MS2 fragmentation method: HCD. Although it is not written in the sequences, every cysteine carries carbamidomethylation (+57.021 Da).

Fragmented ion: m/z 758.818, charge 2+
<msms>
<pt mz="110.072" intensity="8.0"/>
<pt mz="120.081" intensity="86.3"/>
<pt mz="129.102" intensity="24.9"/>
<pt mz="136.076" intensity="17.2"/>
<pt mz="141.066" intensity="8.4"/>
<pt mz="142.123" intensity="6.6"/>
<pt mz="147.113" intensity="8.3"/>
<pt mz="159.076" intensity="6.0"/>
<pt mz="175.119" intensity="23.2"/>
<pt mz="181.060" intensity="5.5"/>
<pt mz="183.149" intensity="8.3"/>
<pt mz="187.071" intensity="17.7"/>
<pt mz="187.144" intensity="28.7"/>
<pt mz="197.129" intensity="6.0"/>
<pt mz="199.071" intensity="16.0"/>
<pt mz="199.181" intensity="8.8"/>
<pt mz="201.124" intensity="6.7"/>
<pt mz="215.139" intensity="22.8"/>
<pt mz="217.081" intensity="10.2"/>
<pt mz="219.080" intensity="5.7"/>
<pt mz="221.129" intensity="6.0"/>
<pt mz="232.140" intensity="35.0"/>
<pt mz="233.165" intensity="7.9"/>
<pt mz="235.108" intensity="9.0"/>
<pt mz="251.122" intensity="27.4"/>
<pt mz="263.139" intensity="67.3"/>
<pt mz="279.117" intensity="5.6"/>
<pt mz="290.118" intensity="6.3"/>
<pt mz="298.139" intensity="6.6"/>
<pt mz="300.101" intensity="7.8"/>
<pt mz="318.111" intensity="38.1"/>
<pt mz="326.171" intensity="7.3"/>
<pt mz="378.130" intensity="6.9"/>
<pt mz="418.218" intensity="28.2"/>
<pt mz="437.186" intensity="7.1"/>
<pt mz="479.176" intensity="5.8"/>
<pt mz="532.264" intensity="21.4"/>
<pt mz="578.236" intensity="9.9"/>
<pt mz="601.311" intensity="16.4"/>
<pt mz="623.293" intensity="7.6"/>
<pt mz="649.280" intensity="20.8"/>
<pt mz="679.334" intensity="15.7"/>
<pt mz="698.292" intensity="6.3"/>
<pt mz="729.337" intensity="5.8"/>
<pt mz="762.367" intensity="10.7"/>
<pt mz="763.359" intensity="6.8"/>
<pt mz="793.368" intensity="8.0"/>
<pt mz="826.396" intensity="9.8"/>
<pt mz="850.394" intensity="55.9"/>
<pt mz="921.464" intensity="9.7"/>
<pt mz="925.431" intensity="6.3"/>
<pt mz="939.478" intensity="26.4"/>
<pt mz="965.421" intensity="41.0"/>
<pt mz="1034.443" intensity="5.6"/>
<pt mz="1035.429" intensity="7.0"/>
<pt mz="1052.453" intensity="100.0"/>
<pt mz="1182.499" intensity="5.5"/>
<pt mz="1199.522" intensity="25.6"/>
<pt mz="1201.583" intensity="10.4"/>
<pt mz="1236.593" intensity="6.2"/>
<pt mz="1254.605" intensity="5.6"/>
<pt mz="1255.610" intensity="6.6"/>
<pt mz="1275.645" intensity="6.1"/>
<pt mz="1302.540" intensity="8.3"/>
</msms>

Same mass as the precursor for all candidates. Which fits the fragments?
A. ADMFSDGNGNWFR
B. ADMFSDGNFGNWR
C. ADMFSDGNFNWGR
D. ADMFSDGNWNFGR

C

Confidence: 99%
Identified fragments: [(175.119, "y1"), (232.140, "y2"), (418.218, "y3"), (532.264, "y4"), (679.334, "y5"), (793.368, "y6"), (850.394, "y7"), (965.421, "y8"), (1052.453, "y9"), (1199.522, "y10"), (187.071, "b2"), (318.111, "b3"), (1034.443, "y9-H2O"), (1035.429, "y9-NH3"), (1182.499, "y10-NH3"), (300.101, "b3-H2O"), (159.076, "a2"), (290.118, "a3"), (235.108, "int FS"), (251.122, "int MF-CO"), (279.117, "int MF"), (120.081, "imm F")]